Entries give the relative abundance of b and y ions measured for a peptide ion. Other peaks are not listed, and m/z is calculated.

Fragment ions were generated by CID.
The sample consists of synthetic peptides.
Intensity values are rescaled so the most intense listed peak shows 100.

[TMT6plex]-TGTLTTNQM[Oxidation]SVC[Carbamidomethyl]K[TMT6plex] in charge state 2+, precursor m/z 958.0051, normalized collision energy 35
"489.287","22" = b3
"536.306","22" = y2
"602.371","22" = b4
"703.419","11" = b5
"722.407","11" = y4
"918.509","100" = b7

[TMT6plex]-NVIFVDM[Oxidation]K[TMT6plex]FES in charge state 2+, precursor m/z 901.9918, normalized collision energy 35
"344.213","25" = b1
"443.282","39" = b2
"501.244","3" = y6 2+
"550.778","2" = y7 2+
"556.366","56" = b3
"624.313","2" = y8 2+
"680.855","2" = y9 2+
"703.434","35" = b4
"711.415","53" = b8 2+
"730.389","4" = y10 2+
"739.419","10" = y4
"784.949","42" = b9 2+
"802.502","40" = b5
"849.470","92" = b10 2+
"886.454","100" = y5
"917.529","88" = b6
"1001.481","13" = y6
"1064.565","3" = b7
"1100.550","13" = y7
"1247.618","26" = y8
"1360.702","19" = y9
"1459.770","5" = y10

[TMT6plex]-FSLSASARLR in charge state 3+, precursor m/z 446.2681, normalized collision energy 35
"175.119","29" = y1
"222.656","2" = y3 2+
"258.174","6" = y4 2+
"288.203","17" = y2
"301.690","6" = y5 2+
"337.209","9" = y6 2+
"377.239","12" = b1
"380.725","12" = y7 2+
"464.271","48" = b2
"480.783","42" = y9 2+
"515.341","8" = y4
"525.301","100" = b8 2+
"577.355","48" = b3
"581.843","37" = b9 2+
"602.373","14" = y5
"664.387","37" = b4
"673.410","6" = y6
"735.424","18" = b5
"760.442","5" = y7
"822.456","3" = b6
"893.493","3" = b7

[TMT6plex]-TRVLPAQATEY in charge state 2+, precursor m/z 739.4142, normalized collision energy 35
"398.766","1" = b5 2+
"412.171","2" = y3
"434.284","2" = b6 2+
"487.319","3" = b2
"498.314","22" = b7 2+
"533.832","22" = b8 2+
"584.356","35" = b9 2+
"586.387","3" = b3
"648.877","100" = b10 2+
"682.304","8" = y6
"699.471","25" = b4
"779.357","10" = y7
"867.561","7" = b6
"892.441","2" = y8
"995.620","13" = b7
"1066.657","12" = b8
"1167.705","6" = b9
"1296.747","2" = b10

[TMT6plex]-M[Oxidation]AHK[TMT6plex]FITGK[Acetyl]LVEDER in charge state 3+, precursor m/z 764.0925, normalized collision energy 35
"304.162","38" = y2
"377.206","4" = b1
"419.188","2" = y3
"448.243","1" = b2
"471.783","4" = b4 2+
"545.318","6" = b5 2+
"548.231","2" = y4
"585.302","3" = b3
"601.325","2" = y10 2+
"601.860","14" = b6 2+
"647.299","5" = y5
"652.383","5" = b7 2+
"674.859","4" = y11 2+
"680.894","3" = b8 2+
"822.489","5" = b10 2+
"853.488","6" = y12 2+
"872.023","4" = b11 2+
"922.017","5" = y13 2+
"930.489","2" = y7
"936.544","9" = b12 2+
"942.560","1" = b4
"957.536","14" = y14 2+
"987.511","7" = y8
"994.058","100" = b13 2+
"1058.579","12" = b14 2+
"1088.558","8" = y9
"1089.628","6" = b5
"1201.642","3" = y10
"1202.712","2" = b6
"1348.711","1" = y11

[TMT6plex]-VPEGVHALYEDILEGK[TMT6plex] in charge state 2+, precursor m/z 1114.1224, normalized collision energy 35
"329.239","7" = b1
"376.276","4" = y1
"433.297","17" = y2
"555.334","8" = b3
"562.340","10" = y3
"612.355","6" = b4
"675.424","13" = y4
"711.424","12" = b5
"720.372","3" = b11 2+
"758.914","7" = y11 2+
"788.508","29" = y5
"836.959","5" = y13 2+
"848.483","14" = b6
"897.977","1" = b14 2+
"901.480","2" = y14 2+
"903.535","14" = y6
"919.520","12" = b7
"950.007","100" = y15 2+
"1032.578","27" = y7
"1195.641","33" = y8
"1308.725","21" = y9
"1324.710","6" = b10
"1379.762","23" = y10
"1439.737","21" = b11
"1516.821","24" = y11
"1552.821","6" = b12
"1615.889","2" = y12
"1665.905","5" = b13
"1672.911","9" = y13
"1794.948","9" = b14
"1851.969","2" = b15
"1899.006","32" = y15

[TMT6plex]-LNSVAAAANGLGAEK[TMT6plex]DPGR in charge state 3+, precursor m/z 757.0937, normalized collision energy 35
"329.193","29" = y3
"343.254","3" = b1
"401.243","1" = y5 2+
"501.283","1" = y7 2+
"529.793","2" = y8 2+
"544.329","3" = b3
"586.335","2" = y9 2+
"643.398","3" = b4
"671.867","7" = y11 2+
"707.386","2" = y12 2+
"714.435","5" = b5
"742.905","7" = y13 2+
"785.472","2" = b6
"801.478","1" = y5
"813.942","3" = y15 2+
"856.509","3" = b7
"906.992","2" = y17 2+
"913.530","2" = b15 2+
"927.546","2" = b8
"930.521","2" = y6
"964.013","3" = y18 2+
"971.044","100" = b16 2+
"1058.579","7" = y8
"1171.663","1" = y9

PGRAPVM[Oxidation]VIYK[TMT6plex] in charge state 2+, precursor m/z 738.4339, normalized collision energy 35
"240.140","2" = b5 2+
"289.674","1" = b6 2+
"311.183","59" = b3
"363.192","2" = b7 2+
"376.276","75" = y1
"382.220","24" = b4
"449.767","2" = y5 2+
"469.268","5" = b9 2+
"479.272","6" = b5
"499.301","3" = y6 2+
"539.339","100" = y2
"547.828","15" = y7 2+
"578.341","14" = b6
"583.346","14" = y8 2+
"652.423","73" = y3
"661.397","49" = y9 2+
"689.908","26" = y10 2+
"725.376","37" = b7
"751.492","25" = y4
"824.445","20" = b8
"898.527","18" = y5
"937.529","34" = b9
"997.595","2" = y6
"1094.648","55" = y7
"1100.592","49" = b10
"1165.685","42" = y8
"1321.786","47" = y9

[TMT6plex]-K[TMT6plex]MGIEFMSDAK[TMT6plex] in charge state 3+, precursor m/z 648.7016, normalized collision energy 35
"294.218","4" = b1 2+
"359.738","5" = b2 2+
"376.276","16" = y1
"388.249","14" = b3 2+
"390.710","1" = y5 2+
"444.791","21" = b4 2+
"447.313","81" = y2
"509.312","73" = b5 2+
"528.765","2" = y7 2+
"562.340","19" = y3
"582.846","96" = b6 2+
"585.307","4" = y8 2+
"587.428","5" = b1
"613.818","2" = y9 2+
"691.882","20" = b8 2+
"718.469","2" = b2
"749.396","100" = b9 2+
"775.490","4" = b3
"780.412","24" = y5
"784.914","14" = b10 2+
"888.574","6" = b4
"927.481","20" = y6
"1017.617","7" = b5
"1056.523","7" = y7
"1164.685","3" = b6
"1226.629","2" = y9
"1295.726","1" = b7
"1357.669","2" = y10
"1497.785","1" = b9

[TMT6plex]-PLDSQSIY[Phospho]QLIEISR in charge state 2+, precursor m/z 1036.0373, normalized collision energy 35
"375.235","12" = y3
"429.756","1" = y7 2+
"440.307","12" = b2
"504.278","14" = y4
"551.271","2" = y8 2+
"555.334","100" = b3
"607.813","2" = y9 2+
"617.362","13" = y5
"642.366","13" = b4
"651.329","2" = y10 2+
"715.358","5" = y11 2+
"730.446","6" = y6
"758.874","3" = y12 2+
"770.425","18" = b5
"816.387","4" = y13 2+
"857.457","11" = b6
"858.504","12" = y7
"872.930","5" = y14 2+
"970.541","30" = b7
"1101.534","16" = y8
"1213.570","8" = b8
"1214.618","13" = y9
"1301.650","23" = y10
"1341.629","9" = b9
"1429.709","1" = y11
"1454.713","9" = b10
"1516.741","74" = y12
"1567.797","13" = b11
"1631.768","10" = y13
"1696.840","10" = b12
"1744.852","5" = y14
"1809.924","5" = b13
"1896.956","6" = b14

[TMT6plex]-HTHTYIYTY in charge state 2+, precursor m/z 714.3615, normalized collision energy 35
"283.129","6" = y2
"353.695","5" = b4 2+
"367.229","2" = b1
"435.227","33" = b5 2+
"446.192","9" = y3
"468.277","5" = b2
"491.769","100" = b6 2+
"559.276","30" = y4
"573.301","92" = b7 2+
"605.336","15" = b3
"623.825","36" = b8 2+
"706.383","6" = b4
"869.447","20" = b5
"960.446","2" = y7
"982.531","55" = b6
"1061.494","2" = y8
"1145.594","9" = b7

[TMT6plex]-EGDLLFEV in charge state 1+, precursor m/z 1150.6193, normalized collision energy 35
"359.213","3" = b1
"416.234","3" = b2
"531.261","63" = b3
"644.345","36" = b4
"757.429","76" = b5
"904.498","64" = b6
"1033.540","100" = b7

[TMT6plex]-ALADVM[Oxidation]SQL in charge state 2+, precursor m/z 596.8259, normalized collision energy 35
"260.160","6" = y2
"301.207","5" = b1
"347.193","21" = y3
"414.291","10" = b2
"485.328","14" = b3
"494.228","32" = y4
"600.355","6" = b4
"699.424","48" = b5
"708.323","6" = y6
"779.360","8" = y7
"846.459","100" = b6
"892.444","3" = y8
"933.491","22" = b7
"1061.550","2" = b8

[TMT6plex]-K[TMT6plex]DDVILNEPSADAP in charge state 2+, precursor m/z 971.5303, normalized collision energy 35
"557.257","6" = y6
"628.884","9" = b7 2+
"693.406","29" = b8 2+
"702.455","7" = b2
"741.932","4" = b9 2+
"785.448","3" = b10 2+
"800.342","1" = y8
"817.482","11" = b3
"878.480","100" = b12 2+
"913.426","2" = y9
"916.550","4" = b4
"1029.635","10" = b5
"1125.579","1" = y11
"1142.719","11" = b6
"1256.761","8" = b7
"1385.804","26" = b8
"1755.953","4" = b12